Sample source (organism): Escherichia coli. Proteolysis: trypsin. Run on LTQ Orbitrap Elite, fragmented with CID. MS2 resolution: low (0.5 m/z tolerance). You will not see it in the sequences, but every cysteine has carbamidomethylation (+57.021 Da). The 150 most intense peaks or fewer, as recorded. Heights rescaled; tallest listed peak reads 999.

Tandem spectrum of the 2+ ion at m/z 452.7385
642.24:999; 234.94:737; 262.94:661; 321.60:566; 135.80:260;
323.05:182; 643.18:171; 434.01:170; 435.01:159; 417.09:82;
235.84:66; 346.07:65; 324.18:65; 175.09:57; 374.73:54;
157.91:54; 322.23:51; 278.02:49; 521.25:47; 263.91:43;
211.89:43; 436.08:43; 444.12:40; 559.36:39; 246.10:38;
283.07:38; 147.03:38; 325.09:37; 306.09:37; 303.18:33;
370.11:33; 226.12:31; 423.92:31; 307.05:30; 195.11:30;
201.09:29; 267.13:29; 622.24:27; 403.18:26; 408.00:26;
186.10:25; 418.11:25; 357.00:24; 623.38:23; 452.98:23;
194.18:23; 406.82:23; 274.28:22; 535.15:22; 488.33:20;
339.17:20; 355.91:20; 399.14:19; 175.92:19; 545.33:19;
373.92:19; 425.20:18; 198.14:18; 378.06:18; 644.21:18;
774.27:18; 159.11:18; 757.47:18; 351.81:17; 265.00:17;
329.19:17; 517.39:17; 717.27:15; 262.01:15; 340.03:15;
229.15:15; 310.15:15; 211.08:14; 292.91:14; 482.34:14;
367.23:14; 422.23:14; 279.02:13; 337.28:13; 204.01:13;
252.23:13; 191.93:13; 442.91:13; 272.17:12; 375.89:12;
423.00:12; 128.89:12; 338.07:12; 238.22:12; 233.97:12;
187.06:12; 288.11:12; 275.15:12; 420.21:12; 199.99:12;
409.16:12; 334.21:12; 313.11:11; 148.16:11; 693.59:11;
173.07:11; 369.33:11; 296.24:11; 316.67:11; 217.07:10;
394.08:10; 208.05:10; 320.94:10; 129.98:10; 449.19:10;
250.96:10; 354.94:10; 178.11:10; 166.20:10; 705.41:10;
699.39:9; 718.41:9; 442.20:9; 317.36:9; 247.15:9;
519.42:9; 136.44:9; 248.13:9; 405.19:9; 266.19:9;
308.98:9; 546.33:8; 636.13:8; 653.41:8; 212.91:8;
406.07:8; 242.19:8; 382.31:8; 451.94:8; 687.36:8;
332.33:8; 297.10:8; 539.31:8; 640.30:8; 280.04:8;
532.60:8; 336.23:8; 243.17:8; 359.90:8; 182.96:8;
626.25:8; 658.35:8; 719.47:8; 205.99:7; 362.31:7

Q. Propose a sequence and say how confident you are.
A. VYPQAGNR
Reliability: very high, 99%
Alternative assignments: none found

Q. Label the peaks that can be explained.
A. 175.09 [y1] | 346.07 [y3] | 417.09 [y4] | 642.24 [y6] | 321.60 [y6 2+] | 262.94 [b2] | 488.33 [b4] | 559.36 [b5] | 234.94 [a2] | 135.80 [immonium Y] | 418.11 [y4 isotope] | 643.18 [y6 isotope]

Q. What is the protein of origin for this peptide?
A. Imidazole glycerol phosphate synthase subunit HisH (hisH, P58237), residues 121 to 128.

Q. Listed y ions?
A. y1, y3, y4 and y6.

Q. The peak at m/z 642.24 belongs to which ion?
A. m/z 642.24 = y6; the last 6 residues (PQAGNR), charge 1+.